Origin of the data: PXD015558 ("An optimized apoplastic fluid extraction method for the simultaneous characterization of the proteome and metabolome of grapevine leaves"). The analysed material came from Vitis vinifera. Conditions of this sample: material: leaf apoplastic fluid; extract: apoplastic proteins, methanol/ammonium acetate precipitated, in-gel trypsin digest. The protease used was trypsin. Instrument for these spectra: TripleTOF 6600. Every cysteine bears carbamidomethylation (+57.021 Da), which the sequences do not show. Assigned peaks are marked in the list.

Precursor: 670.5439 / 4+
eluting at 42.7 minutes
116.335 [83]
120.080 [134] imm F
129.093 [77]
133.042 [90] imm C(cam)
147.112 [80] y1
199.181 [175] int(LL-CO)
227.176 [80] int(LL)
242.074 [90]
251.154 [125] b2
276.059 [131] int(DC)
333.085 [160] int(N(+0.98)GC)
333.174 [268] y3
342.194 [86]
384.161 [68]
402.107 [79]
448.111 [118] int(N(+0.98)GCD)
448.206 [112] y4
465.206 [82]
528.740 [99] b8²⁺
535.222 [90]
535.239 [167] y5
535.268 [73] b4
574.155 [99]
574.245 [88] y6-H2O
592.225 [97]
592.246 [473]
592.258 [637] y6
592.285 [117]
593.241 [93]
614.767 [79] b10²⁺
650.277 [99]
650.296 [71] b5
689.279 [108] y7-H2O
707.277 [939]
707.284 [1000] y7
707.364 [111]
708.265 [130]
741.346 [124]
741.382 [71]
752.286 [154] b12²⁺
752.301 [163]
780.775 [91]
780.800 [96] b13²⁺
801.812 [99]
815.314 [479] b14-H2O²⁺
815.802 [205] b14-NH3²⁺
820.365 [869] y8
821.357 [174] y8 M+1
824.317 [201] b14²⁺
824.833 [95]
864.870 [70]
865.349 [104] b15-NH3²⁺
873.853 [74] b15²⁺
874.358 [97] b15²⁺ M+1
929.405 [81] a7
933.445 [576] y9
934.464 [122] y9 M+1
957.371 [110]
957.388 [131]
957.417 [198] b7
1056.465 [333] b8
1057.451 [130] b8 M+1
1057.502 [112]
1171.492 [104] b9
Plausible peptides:
1. LHFHDCFVN(+0.98)GCDGSVLLDGSDGEK - strong
Chemical formula: C113H167N31O41S2
Monoisotopic mass: 2678.1377 Da
Precursor mass error: +3.3 ppm
Explained intensity: 67%
Observed mass: 2678.146 Da
Residues whose order the peaks leave open: L1-H2, F3-H4, C6-F7, C11-D12, G22-E23